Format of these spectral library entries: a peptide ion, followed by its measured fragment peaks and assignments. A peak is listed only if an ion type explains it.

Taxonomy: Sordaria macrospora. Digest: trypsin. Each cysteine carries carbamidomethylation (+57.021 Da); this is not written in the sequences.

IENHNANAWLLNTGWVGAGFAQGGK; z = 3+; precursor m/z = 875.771
216.098|9 <int NT>
261.156|15 <y3>
372.187|8 <y4-NH3>
389.215|10 <y4>
460.253|13 <y5>
607.319|6 <y6>
664.340|25 <y7>
679.312|6 <b6>
735.378|13 <y8>
775.380|4 <y9-NH3>
792.400|100 <y9>
847.363|4 <b8-NH3>
864.396|32 <b8>
891.467|47 <y10>
1022.473|6 <a9>
1033.451|11 <b9-NH3>
1050.473|44 <b9>
1077.538|9 <y11>
1134.568|30 <y12>
1146.539|7 <b10-NH3>
1163.558|43 <b10>
1235.610|4 <y13>
1276.642|15 <b11>
1332.636|9 <y14-NH3>
1349.647|12 <y14>
1531.736|5 <b14-NH3>
Conf.: near certain

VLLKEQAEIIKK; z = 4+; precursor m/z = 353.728
129.102|100 <y1-H2O>
130.086|11 <y1-NH3>
147.113|23 <y1>
185.165|44 <a2>
213.159|8 <b2>
275.207|21 <y2>
314.172|3 <int AEI>
388.294|18 <y3>
501.380|18 <y4>
543.831|9 <y9++>
600.367|4 <y10++>
630.418|6 <y5>
701.454|5 <y6>
829.508|4 <y7>
940.537|4 <y8-H2O>
958.567|19 <y8>
Conf.: near certain

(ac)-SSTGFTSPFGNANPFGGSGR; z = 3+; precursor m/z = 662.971
185.092|3 <int SP>
199.071|4 <b2-H2O>
217.133|15 <int PF-CO>
245.129|6 <int PF>
300.118|19 <b3-H2O>
302.150|4 <y3-NH3>
357.141|36 <b4-H2O>
375.150|14 <b4>
376.194|4 <y4>
416.192|6 <y5-NH3>
433.215|25 <y5>
487.225|5 <int PFGNA>
580.285|19 <y6>
601.270|5 <int PFGNAN>
605.256|2 <b6-H2O>
639.295|3 <y13++>
660.312|3 <y7-NH3>
677.336|100 <y7>
774.356|3 <y8-NH3>
791.378|29 <y8>
862.406|10 <y9>
976.444|6 <y10>
1033.481|22 <y11>
1180.534|11 <y12>
1277.598|5 <y13>
1278.601|7 <y13 isotope>
Conf.: near certain

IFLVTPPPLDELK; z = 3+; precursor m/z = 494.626
120.081|19 <immonium F>
147.113|5 <y1>
185.165|8 <int LV-CO>
201.123|6 <int VT>
213.160|8 <int LV>
233.165|35 <a2>
260.196|9 <y2>
261.160|40 <b2>
296.197|10 <int LVT-H2O>
314.207|9 <int LVT>
326.171|8 <int PLD>
371.229|6 <y3-H2O>
374.244|14 <b3>
389.240|6 <y3>
406.231|17 <y7++>
423.225|6 <int PPLD>
454.757|20 <y8++>
461.276|5 <int FLVT>
473.313|6 <b4>
504.267|10 <y4>
552.266|8 <int PPLDE>
556.348|22 <b5-H2O>
568.300|8 <int PLDEL>
574.360|11 <b5>
617.351|12 <y5>
665.350|5 <int PPLDEL>
714.403|100 <y6>
811.460|74 <y7>
908.507|25 <y8>
Conf.: near certain

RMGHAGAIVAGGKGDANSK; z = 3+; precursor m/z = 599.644
129.102|10 <y1-H2O>
147.113|4 <y1>
234.144|5 <y2>
305.648|16 <b6++>
397.708|32 <b8++>
417.209|5 <y9++>
419.222|7 <y4>
447.243|12 <b9++>
452.726|6 <y10++>
482.230|6 <b4>
482.759|3 <b10++>
502.262|6 <y11++>
591.274|14 <y6>
610.284|2 <b6>
653.326|5 <a7>
681.326|100 <b7>
689.850|5 <b15++>
719.365|2 <y7>
766.417|13 <a8>
776.381|9 <y8>
794.411|23 <b8>
816.381|3 <y9-NH3>
833.411|35 <y9>
865.477|5 <a9>
886.435|4 <y10-H2O>
887.419|5 <y10-NH3>
893.477|12 <b9>
904.448|52 <y10>
964.507|6 <b10>
1003.517|23 <y11>
1021.530|3 <b11>
1078.550|4 <b12>
Conf.: near certain